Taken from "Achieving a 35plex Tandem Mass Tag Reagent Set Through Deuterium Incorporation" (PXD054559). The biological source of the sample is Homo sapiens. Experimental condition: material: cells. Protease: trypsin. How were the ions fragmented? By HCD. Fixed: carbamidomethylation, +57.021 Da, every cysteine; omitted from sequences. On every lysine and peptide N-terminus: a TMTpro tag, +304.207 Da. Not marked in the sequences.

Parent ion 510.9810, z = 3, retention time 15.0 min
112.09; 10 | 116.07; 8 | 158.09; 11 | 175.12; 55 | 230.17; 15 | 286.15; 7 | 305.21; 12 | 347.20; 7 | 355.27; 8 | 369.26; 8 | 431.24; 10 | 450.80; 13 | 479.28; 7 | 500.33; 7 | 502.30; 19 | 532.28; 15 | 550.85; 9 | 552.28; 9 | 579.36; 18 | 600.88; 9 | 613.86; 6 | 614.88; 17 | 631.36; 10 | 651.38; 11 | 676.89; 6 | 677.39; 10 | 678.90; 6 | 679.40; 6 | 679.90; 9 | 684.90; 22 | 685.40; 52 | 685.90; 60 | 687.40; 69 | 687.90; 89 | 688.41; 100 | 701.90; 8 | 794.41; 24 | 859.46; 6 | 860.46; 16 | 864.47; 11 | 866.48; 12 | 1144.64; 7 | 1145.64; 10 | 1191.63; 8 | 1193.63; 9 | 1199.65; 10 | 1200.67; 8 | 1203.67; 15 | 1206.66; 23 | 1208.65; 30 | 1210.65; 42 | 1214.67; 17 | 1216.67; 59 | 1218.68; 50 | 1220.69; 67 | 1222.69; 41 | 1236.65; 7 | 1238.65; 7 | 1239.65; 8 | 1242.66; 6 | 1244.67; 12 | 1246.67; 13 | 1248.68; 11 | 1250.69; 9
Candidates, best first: {"KYVTGAQR": "99%"}
Formula: C56[13C]14H117N15[15N]4O18; Calculated mass: 1529.9175 Da; Mass error: +2.4 ppm; Intensity explained: 19%; Backbone bonds with an ion: 7 of 7; Source protein: Centromere/kinetochore protein zw10 homolog (ZW10, O43264); Location: 130-137; Organism: Homo sapiens; Precursor neutral mass: 1529.921 Da; Order taken from the database: none
Annotation:
y1: 175.12
y7: 794.41
b5 2+: 579.36
b6 2+: 614.88
y5: 532.28
b2 2+: 450.80
cleaved tag: 305.21
y1-NH3: 158.09
imm R-NH3: 112.09
y6: 631.36
y4: 431.24
b4 2+: 550.85
b1 2+: 369.26
b3 2+: 500.33
y2-NH3: 286.15
b7 2+ isotope: 679.40
b7 2+: 678.90